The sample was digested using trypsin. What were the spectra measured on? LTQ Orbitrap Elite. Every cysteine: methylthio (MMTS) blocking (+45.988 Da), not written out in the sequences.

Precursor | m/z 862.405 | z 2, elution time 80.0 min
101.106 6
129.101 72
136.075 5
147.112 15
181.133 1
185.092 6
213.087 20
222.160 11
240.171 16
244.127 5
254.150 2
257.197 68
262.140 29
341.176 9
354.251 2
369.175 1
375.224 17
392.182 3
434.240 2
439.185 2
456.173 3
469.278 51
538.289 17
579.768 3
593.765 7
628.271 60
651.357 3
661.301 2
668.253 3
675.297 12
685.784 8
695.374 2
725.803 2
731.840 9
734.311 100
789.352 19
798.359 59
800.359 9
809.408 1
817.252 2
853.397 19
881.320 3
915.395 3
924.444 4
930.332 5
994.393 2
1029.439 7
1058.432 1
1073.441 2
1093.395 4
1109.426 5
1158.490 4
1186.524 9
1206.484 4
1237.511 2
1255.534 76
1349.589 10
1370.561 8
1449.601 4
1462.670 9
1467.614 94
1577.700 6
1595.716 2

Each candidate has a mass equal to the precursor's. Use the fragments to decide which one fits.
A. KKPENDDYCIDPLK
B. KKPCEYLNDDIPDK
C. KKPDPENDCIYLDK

The answer is KKPDPENDCIYLDK, option C.

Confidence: secure
Peak identities: [(147.112, "y1"), (262.140, "y2"), (375.224, "y3"), (538.289, "y4"), (915.395, "y7"), (1029.439, "y8"), (1158.490, "y9"), (1255.534, "y10"), (628.271, "y10(2+)"), (1370.561, "y11"), (685.784, "y11(2+)"), (1467.614, "y12"), (734.311, "y12(2+)"), (1595.716, "y13"), (798.359, "y13(2+)"), (257.197, "b2"), (354.251, "b3"), (469.278, "b4"), (695.374, "b6"), (809.408, "b7"), (924.444, "b8"), (1073.441, "b9"), (1186.524, "b10"), (593.765, "b10(2+)"), (1349.589, "b11"), (675.297, "b11(2+)"), (1462.670, "b12"), (731.840, "b12(2+)"), (1577.700, "b13"), (789.352, "b13(2+)"), (129.101, "y1-H2O"), (244.127, "y2-H2O"), (1449.601, "y12-H2O"), (725.803, "y12-NH3(2+)"), (240.171, "b2-NH3"), (101.106, "a1"), (853.397, "prec-H2O(2+)"), (185.092, "int(PD-CO)"), (213.087, "int(PD)"), (392.182, "int(YLD)"), (439.185, "int(PDPE)"), (456.173, "int(DPEN)"), (668.253, "int(PDPEND)"), (136.075, "imm. Y")]